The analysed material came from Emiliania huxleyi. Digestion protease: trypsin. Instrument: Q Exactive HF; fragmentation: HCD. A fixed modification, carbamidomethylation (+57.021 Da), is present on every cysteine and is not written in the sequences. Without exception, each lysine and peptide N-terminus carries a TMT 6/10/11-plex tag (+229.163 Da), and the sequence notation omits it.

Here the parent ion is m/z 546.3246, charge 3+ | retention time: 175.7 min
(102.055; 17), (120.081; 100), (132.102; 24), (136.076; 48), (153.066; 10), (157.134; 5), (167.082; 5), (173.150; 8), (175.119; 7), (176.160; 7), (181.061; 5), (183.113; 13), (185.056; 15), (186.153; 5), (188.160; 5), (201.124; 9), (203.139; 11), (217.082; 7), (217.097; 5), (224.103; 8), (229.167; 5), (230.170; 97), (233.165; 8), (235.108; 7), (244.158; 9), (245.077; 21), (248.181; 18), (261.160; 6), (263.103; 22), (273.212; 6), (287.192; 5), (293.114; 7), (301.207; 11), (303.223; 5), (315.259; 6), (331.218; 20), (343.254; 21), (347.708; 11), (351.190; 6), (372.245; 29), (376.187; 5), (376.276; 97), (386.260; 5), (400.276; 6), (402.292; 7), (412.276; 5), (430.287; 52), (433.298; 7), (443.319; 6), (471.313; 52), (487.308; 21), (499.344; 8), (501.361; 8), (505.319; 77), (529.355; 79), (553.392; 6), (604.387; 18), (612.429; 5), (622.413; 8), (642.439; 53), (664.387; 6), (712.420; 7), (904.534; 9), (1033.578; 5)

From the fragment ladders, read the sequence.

The precursor sits at m/z 546.3246 with charge 3+, so the neutral mass is 1635.952 Da.

The y ions, taken from the C-terminus, build up from water plus a proton (19.018):
y1 376.276: +357.258 = K(+229.16)
y2 505.319: +129.043 = E
y3 604.387: +99.068 = V
Difference between MH+ and the last y ion: 1032.57 = a stretch of undetermined residues

b ions, from the N-terminus, starting at a proton (1.007):
b1 331.218: +330.211 = T with the terminal +229.16
b2 430.287: +99.069 = V
b3 529.355: +99.068 = V
b4 642.439: +113.084 = L/I
b6 904.534: +262.095 = a gap consistent with D + F, or M + M
b7 1033.578: +129.044 = E
Remainder from the last b ion to MH+ minus water: 585.37 = a stretch of undetermined residues

What the steps support is TVVL<262.095>EVEK; they leave the rest open. L is written for L/I.

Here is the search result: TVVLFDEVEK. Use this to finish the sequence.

- FD: calculated 262.095, observed 262.095
Whole peptide: calculated 1635.949 Da, measured 1635.952.

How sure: high, 99%
Marked peaks: 376.276 y(1); 505.319 y(2); 604.387 y(3); 331.218 b(1); 430.287 b(2); 529.355 b(3); 642.439 b(4); 904.534 b(6); 1033.578 b(7); 487.308 y(2)-H2O; 244.158 y(2)-H2O^2; 412.276 b(2)-H2O; 303.223 a(1); 402.292 a(2); 501.361 a(3); 217.082 int(DE-CO); 233.165 int(LF-CO); 235.108 int(FD-CO); 245.077 int(DE); 261.160 int(LF); 263.103 int(FD); 376.187 int(LFD); 102.055 Imm-E; 120.081 Imm-F; 230.170 tag ion